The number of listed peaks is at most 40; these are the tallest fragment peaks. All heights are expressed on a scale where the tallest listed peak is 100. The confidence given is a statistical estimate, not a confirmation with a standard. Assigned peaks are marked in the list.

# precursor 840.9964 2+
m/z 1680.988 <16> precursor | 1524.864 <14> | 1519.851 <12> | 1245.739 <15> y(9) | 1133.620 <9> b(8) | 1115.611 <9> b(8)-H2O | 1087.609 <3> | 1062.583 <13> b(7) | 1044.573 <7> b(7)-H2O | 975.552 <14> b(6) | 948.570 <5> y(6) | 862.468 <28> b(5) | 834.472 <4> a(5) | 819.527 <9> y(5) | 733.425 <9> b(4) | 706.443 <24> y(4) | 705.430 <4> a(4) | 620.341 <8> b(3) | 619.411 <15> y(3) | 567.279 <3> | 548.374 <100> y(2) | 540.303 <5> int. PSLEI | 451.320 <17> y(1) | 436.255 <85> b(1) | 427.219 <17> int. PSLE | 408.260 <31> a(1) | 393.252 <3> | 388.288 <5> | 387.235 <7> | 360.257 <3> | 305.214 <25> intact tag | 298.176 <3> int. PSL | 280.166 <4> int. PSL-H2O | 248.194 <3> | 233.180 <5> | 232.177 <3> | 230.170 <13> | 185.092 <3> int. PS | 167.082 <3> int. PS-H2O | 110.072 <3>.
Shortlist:
1. (+304.21)-MPSLEISAPK(+304.21) (prob. 0.99)
Modified residues: a TMTpro tag on the N-terminus and a TMTpro tag on K10; Formula: C63[13C]14H131N13[15N]4O21S; Calculated mass: 1679.9777 Da; Bond coverage: 8 of 9; Stretches of unproven order: P2-S3

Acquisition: Sample from Homo sapiens. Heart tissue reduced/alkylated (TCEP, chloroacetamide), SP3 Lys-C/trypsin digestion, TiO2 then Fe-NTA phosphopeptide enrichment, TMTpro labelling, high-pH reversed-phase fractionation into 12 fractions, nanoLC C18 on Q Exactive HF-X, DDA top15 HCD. The peptides result from digestion with trypsin. Instrument of acquisition: Q Exactive HF-X. Fragment m/z values are singly charged equivalents where a charge could be assigned, and as recorded otherwise.